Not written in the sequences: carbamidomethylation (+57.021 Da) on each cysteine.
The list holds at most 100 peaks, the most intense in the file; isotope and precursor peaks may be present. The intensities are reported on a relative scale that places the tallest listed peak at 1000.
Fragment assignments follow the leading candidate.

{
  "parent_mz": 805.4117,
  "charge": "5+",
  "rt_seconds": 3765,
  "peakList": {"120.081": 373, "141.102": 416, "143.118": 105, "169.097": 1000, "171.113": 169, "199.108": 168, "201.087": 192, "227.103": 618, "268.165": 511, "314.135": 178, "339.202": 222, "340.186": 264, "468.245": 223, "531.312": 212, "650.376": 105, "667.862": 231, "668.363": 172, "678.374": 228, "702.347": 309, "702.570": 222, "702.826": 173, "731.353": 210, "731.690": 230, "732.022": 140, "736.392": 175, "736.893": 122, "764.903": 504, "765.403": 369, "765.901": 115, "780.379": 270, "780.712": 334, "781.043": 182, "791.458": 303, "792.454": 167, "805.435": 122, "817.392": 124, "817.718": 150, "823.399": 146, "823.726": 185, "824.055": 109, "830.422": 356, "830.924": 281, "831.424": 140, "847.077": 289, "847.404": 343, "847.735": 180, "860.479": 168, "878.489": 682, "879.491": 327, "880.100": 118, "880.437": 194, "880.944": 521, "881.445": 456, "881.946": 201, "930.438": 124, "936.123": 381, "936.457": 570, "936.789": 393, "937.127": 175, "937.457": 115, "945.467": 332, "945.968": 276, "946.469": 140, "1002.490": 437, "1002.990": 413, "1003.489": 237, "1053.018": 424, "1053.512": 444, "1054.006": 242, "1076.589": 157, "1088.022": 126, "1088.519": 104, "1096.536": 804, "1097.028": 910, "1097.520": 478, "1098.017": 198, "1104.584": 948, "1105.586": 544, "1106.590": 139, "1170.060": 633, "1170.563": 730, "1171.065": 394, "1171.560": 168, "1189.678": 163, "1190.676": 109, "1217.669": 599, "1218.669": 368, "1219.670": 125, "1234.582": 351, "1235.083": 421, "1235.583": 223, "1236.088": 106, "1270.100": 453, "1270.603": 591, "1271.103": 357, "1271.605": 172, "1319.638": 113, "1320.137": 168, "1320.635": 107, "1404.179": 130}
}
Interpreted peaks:
mz,ion
169.10,int(PA)
1104.58,b(9)
1096.54,y(21)++
1170.56,y(22)++ isotope
878.49,b(7)
1170.06,y(22)++
227.10,int(PE)
1217.67,b(10)
1270.60,y(24)++ isotope
936.46,y(27)+++ isotope
1105.59,b(9) isotope
880.94,y(17)++
268.17,int(PAV)
764.90,y(15)++
881.45,y(17)++ isotope
1270.10,y(24)++
1053.51,y(20)++ isotope
1002.49,y(19)++
1053.02,y(20)++
1235.08,y(23)++ isotope
141.10,int(PA-CO)
1002.99,y(19)++ isotope
1171.07,y(22)++ 2nd isotope
936.79,y(27)+++ 2nd isotope
936.12,y(27)+++
120.08,imm F
765.40,y(15)++ isotope
1218.67,b(10) isotope
1271.10,y(24)++ 2nd isotope
830.42,y(16)++
1234.58,y(23)++
847.40,y(24)+++ isotope
780.71,y(22)+++ isotope
945.47,y(18)++
879.49,b(7) isotope
702.35,y(20)+++
791.46,b(6)
847.08,y(24)+++
830.92,y(16)++ isotope
945.97,y(18)++ isotope
780.38,y(22)+++
340.19,int(PEL)
1054.01,y(20)++ 2nd isotope
1003.49,y(19)++ 2nd isotope
667.86,y(13)++
731.69,y(21)+++ isotope
678.37,b(5)
468.25,int(PAVAE)
1235.58,y(23)++ 2nd isotope
339.20,int(PAVA)
731.35,y(21)+++
881.95,y(17)++ 2nd isotope
880.44,y(25)+++ isotope
201.09,int(AE)
823.73,y(23)+++ isotope
781.04,y(22)+++ 2nd isotope
847.74,y(24)+++ 2nd isotope
314.14,int(SPE)
937.13,y(27)+++ 3rd isotope
736.39,y(14)++
1271.61,y(24)++ 3rd isotope
668.36,y(13)++ isotope
171.11,int(AV)
860.48,b(7)-H2O
1320.14,y(25)++ isotope
199.11,int(PE-CO)
1171.56,y(22)++ 3rd isotope
1189.68,a(10)
1076.59,a(9)
823.40,y(23)+++
732.02,y(21)+++ 2nd isotope
946.47,y(18)++ 2nd isotope
831.42,y(16)++ 2nd isotope
1106.59,b(9) 2nd isotope
1088.02,y(21)-NH3++
1219.67,b(10) 2nd isotope
736.89,y(14)++ isotope
880.10,y(25)+++
765.90,y(15)++ 2nd isotope
1319.64,y(25)++
1190.68,a(10) isotope
824.06,y(23)+++ 2nd isotope
1320.64,y(25)++ 2nd isotope
1236.09,y(23)++ 3rd isotope
143.12,int(AV-CO)
650.38,a(5)
1088.52,y(21)-NH3++ isotope
Best hit: FRLNFLSPELPAVAEFSTNETMGHSADRLAAAFAVSR
Match confidence: 99%
Elemental formula: C179H276N50O54S
Monoisotopic mass: 4022.0109 Da
Cleavages seen: 18 of 36
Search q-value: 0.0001
Protein: Trifunctional enzyme subunit beta, mitochondrial (Hadhb, Q99JY0)
Position in protein: 203-239
Precursor neutral mass: 4022.022 Da
Order taken from the database: F1-F5, P8-E9, P11-A12, S25-R37

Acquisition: Sample: Mus musculus. Conditions of this sample: strain: PWK/PhJ; material: heart. Digestion was done with trypsin. Which instrument and fragmentation? Orbitrap Exploris 480 and HCD.